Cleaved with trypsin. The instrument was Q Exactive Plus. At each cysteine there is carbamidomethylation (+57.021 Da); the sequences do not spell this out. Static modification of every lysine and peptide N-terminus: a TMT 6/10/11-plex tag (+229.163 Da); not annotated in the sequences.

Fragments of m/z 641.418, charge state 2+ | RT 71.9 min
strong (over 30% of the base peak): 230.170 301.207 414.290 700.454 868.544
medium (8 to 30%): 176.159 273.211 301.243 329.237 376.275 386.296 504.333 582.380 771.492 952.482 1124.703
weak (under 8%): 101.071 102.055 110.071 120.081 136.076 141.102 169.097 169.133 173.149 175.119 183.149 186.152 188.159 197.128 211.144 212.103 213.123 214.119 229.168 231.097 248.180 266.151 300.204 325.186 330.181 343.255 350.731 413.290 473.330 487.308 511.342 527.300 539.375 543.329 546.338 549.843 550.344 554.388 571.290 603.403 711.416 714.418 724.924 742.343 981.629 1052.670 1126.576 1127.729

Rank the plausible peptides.
ALPAPVQK
Conf.: near certain
Also possible: none in contention

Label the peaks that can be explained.
y(1) = 376.275; y(2) = 504.333; y(3) = 603.403; y(4) = 700.454; y(4)²⁺ = 350.731; y(5) = 771.492; y(6) = 868.544; y(7) = 981.629; b(1) = 301.207; b(2) = 414.290; b(3) = 511.342; b(4) = 582.380; y(2)-NH3 = 487.308; a(1) = 273.211; a(2) = 386.296; a(4) = 554.388; internal-PA-CO = 141.102; internal-PA = 169.097; internal-PV-CO = 169.133; internal-LP-CO = 183.149; internal-PV = 197.128; internal-LP = 211.144; internal-PAP = 266.151; internal-PVQ = 325.186; immonium Q = 101.071; tag ion = 230.170

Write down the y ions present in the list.
y1, y2, y3, y4, y5, y6 and y7.

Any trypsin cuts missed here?
Missed sites: 0.

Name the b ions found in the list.
b1, b2, b3 and b4.